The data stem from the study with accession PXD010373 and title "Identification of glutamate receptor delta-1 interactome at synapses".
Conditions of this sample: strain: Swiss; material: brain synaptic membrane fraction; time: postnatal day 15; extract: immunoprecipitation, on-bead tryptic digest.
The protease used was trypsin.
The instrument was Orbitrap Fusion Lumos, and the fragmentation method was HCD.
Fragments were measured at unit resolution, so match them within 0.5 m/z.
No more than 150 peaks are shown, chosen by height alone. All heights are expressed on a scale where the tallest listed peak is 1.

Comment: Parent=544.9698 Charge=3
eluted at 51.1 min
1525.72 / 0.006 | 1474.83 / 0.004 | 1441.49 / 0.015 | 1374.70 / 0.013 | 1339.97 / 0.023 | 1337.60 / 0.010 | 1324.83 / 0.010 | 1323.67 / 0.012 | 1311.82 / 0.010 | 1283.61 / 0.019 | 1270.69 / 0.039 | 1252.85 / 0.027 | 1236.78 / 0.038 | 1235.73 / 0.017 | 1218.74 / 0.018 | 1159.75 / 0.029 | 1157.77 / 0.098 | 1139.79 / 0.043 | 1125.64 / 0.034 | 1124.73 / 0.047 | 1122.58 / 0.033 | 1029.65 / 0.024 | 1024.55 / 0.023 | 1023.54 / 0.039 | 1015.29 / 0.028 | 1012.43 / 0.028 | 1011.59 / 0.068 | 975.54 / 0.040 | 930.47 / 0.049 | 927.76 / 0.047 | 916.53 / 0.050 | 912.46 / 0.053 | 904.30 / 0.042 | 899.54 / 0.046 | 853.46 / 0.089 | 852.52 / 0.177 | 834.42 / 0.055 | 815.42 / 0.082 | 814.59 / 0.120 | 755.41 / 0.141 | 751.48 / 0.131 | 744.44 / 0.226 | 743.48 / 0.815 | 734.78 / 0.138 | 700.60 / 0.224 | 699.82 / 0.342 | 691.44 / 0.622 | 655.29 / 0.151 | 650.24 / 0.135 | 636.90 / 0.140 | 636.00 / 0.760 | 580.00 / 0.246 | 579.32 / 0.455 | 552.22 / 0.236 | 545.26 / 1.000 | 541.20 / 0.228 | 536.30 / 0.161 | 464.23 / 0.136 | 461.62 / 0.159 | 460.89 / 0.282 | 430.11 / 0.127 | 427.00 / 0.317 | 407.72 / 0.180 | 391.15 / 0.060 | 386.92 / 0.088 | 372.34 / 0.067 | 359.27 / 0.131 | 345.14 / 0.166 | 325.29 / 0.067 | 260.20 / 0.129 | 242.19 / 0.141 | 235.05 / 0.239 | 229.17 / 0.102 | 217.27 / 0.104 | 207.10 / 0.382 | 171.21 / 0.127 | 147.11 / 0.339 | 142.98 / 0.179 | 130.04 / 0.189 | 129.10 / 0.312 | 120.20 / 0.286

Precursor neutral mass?
With 1.00728 as the proton mass, (m/z − 1.00728) × 3 = 1631.888 Da.

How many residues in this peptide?
It contains 14 residues.

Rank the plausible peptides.
FSQLTELPRSDVLK
Confidence: confident, 99%

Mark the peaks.
120.20 (imm F), 129.10 (y1-H2O), 147.11 (y1), 207.10 (a2), 235.05 (b2), 242.19 (y2-H2O), 260.20 (y2), 345.14 (b3-H2O), 359.27 (y3), 386.92 (y10^3), 407.72 (y7^2), 464.23 (y8^2), 579.32 (y10^2), 636.00 (y11^2), 699.82 (y12^2), 743.48 (y13^2), 814.59 (y7), 815.42 (y7 isotope), 899.54 (b8-NH3), 916.53 (b8), 927.76 (y8), 1157.77 (y10), 1159.75 (b10), 1252.85 (y11-H2O), 1270.69 (y11)